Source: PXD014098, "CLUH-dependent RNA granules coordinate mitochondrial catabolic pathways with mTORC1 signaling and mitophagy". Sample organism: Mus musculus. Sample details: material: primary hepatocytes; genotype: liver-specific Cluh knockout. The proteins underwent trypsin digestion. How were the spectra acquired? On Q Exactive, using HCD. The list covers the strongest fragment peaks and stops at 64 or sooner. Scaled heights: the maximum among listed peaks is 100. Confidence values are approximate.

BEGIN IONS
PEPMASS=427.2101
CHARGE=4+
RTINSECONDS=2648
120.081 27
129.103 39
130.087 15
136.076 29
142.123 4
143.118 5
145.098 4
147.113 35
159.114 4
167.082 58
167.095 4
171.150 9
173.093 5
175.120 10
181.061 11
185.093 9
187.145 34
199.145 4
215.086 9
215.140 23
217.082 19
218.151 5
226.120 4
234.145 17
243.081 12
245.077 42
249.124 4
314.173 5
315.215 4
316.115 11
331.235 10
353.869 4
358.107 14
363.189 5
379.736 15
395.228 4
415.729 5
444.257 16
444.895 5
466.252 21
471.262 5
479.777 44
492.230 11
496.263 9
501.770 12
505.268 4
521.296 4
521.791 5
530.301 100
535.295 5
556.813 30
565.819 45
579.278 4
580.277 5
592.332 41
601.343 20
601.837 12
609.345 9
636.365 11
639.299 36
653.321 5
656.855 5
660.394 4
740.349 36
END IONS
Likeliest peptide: EMDEAATAEERGRLK, probability 99%
Mods: none
Elemental formula: C68H116N22O27S
Error: +0.7 ppm
Intensity explained: 52%
Cleavages seen: 8 of 14
Protein match: Eukaryotic translation initiation factor 4 gamma 1 (Eif4g1, Q6NZJ6)
Peak labels:
129.10,y1-H2O
130.09,y1-NH3
145.10,internal AT-CO
147.11,y1
173.09,internal AT
217.08,internal DE-CO
243.08,b2-H2O
245.08,internal DE
315.22,y5++
316.12,internal DEA
353.87,y9+++
358.11,b3-H2O
379.74,y6++
444.26,y7++
471.26,y8-NH3++
479.78,y8++
521.30,y9-H2O++
521.79,y9-NH3++
530.30,y9++
556.81,y10-H2O++
565.82,y10++
592.33,y11-H2O++
601.34,y11++
656.86,y12-H2O++